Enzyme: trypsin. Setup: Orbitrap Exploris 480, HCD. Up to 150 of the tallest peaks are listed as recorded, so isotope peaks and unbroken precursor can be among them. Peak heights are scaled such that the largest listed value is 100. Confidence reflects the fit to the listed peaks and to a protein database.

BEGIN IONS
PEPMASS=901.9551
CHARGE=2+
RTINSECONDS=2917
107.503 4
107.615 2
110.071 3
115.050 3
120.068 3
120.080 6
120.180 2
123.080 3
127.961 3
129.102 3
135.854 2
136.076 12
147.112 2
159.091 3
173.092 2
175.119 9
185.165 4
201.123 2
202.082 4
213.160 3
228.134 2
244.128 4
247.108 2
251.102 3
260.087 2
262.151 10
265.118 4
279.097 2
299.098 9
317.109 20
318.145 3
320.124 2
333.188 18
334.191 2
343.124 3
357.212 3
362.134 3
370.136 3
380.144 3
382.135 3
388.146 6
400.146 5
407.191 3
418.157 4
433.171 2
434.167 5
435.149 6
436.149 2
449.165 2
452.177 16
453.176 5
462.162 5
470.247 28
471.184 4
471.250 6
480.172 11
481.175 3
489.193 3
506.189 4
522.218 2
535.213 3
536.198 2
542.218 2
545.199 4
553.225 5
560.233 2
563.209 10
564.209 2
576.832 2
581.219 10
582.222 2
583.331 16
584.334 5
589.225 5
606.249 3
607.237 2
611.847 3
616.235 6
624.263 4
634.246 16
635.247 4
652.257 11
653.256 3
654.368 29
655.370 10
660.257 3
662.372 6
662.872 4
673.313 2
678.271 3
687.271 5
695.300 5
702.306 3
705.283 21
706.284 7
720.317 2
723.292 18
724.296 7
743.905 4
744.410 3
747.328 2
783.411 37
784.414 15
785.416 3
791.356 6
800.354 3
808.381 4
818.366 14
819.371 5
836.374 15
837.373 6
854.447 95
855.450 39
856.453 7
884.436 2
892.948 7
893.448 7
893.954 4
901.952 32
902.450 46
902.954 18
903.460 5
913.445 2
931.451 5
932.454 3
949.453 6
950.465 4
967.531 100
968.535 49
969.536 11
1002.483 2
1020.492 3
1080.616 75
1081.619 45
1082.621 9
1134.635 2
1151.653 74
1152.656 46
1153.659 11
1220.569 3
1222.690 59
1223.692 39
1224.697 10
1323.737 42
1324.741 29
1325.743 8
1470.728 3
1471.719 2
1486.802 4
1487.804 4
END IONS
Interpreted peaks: 175.12 y1; 262.15 y2; 333.19 y3; 470.25 y4; 583.33 y5; 654.37 y6; 783.41 y7; 854.45 y8; 967.53 y9; 1080.62 y10; 1151.65 y11; 1222.69 y12; 611.85 y12^2; 1323.74 y13; 662.37 y13^2; 1486.80 y14; 743.91 y14^2; 115.05 b2; 202.08 b3; 317.11 b4; 480.17 b5; 581.22 b6; 652.26 b7; 723.29 b8; 836.37 b9; 1020.49 b11; 1220.57 b13; 1470.73 b15; 1134.64 y11-NH3; 299.10 b4-H2O; 462.16 b5-H2O; 563.21 b6-H2O; 634.25 b7-H2O; 705.28 b8-H2O; 818.37 b9-H2O; 931.45 b10-H2O; 1002.48 b11-H2O; 452.18 a5; 553.23 a6; 624.26 a7; 695.30 a8; 808.38 a9; 892.95 parent-H2O^2; 901.95 parent^2; 173.09 int. TA; 244.13 int. TAA; 247.11 int. YT-H2O; 251.10 int. DY-CO; 260.09 int. GSD; 265.12 int. YT; 279.10 int. DY; 357.21 int. TAAL; 362.13 int. DYT-H2O; 380.14 int. DYT; 407.19 int. YTAA; 110.07 imm H; 136.08 imm Y; 334.19 y3 13C; 453.18 a5 13C; 471.25 y4 13C; 481.18 b5 13C; 564.21 b6-H2O 13C; 582.22 b6 13C; 584.33 y5 13C; 635.25 b7-H2O 13C; 653.26 b7 13C; 655.37 y6 13C; 662.87 y13^2 13C; 706.28 b8-H2O 13C; 724.30 b8 13C; 744.41 y14^2 13C; 784.41 y7 13C; 785.42 y7 13C2; 819.37 b9-H2O 13C; 837.37 b9 13C; 855.45 y8 13C; 856.45 y8 13C2; 893.45 parent-H2O^2 13C; 893.95 parent-H2O^2 13C2; 902.45 parent^2 13C; 902.95 parent^2 13C2; 903.46 parent^2 13C3; 932.45 b10-H2O 13C; 968.54 y9 13C; 969.54 y9 13C2; 1081.62 y10 13C; 1082.62 y10 13C2; 1152.66 y11 13C; 1153.66 y11 13C2; 1223.69 y12 13C; 1224.70 y12 13C2; 1324.74 y13 13C; 1325.74 y13 13C2; 1471.72 b15 13C; 1487.80 y14 13C
Best hit: GGSDYTAALLAEALHASR
Reliability: 99%
Close rivals: n/a
Modifications: none | Calculated mass: 1801.8959 Da | Precursor mass error: -0.1 ppm | Matched intensity: 89% | Cleavages seen: 16 of 17 | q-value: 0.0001 | Order not shown by the fragments: none